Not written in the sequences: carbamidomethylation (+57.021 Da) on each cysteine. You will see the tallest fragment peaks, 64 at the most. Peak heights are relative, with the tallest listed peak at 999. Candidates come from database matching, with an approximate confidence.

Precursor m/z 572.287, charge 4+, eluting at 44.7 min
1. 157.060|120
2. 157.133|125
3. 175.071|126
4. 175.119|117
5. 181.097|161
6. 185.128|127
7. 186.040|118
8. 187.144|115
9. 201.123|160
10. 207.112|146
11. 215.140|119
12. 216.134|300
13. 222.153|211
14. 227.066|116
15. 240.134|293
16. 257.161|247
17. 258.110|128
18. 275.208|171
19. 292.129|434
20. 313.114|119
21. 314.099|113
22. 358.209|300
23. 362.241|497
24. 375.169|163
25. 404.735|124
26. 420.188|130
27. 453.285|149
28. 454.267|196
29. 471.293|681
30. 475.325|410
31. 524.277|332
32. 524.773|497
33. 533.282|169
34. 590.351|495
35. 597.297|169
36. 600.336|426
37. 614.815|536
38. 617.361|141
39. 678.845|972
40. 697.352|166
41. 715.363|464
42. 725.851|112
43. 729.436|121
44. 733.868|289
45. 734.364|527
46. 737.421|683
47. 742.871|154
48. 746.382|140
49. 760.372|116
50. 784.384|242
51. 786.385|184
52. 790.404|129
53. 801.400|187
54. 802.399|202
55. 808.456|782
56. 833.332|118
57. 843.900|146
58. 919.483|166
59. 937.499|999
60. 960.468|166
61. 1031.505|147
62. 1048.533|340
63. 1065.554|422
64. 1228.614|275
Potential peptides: {"KQTIEN(+0.98)SQGAYQEAFDISKK": "99%"}
PTMs: deamidation on N6
Calculated monoisotopic mass: 2285.1176 Da
Explained intensity: 81%
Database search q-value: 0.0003
Species: Mus musculus
Neutral mass: 2285.119 Da
Order taken from the database: K1-Q2, G9-A10
Identified fragments: {"internal-TI-CO": 187.144, "internal-IS": 201.123, "internal-TI": 215.140, "internal-SK": 216.134, "b2-NH3": 240.134, "b2": 257.161, "internal-QE": 258.110, "y2": 275.208, "internal-YQ": 292.129, "b3": 358.209, "y3": 362.241, "y7 2+": 404.735, "internal-QGAY": 420.188, "b4-H2O": 453.285, "b4-NH3": 454.267, "b4": 471.293, "y4": 475.325, "y9-H2O 2+": 524.277, "y9-NH3 2+": 524.773, "y9 2+": 533.282, "y5": 590.351, "b5": 600.336, "y10 2+": 614.815, "y12 2+": 678.845, "b6-H2O": 697.352, "b6": 715.363, "y13-H2O 2+": 733.868, "y13-NH3 2+": 734.364, "y6": 737.421, "y13 2+": 742.871, "b7-H2O": 784.384, "y14 2+": 786.385, "b7": 802.399, "y7": 808.456, "y15 2+": 843.900, "y8-H2O": 919.483, "y8": 937.499, "y9-NH3": 1048.533, "y9": 1065.554, "y10": 1228.614}

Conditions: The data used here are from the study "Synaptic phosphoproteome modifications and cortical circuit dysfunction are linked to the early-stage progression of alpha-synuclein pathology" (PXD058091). The sample originates from Mus musculus. The sample: strain: C57; material: sensorimotor cortex homogenate; treatment: alpha-synuclein preformed fibrils; time: 3 months post-injection; extract: phosphopeptide enrichment (PolyMAC). Proteolysis: trypsin. Instrument: Orbitrap Fusion Lumos (fragmentation by HCD).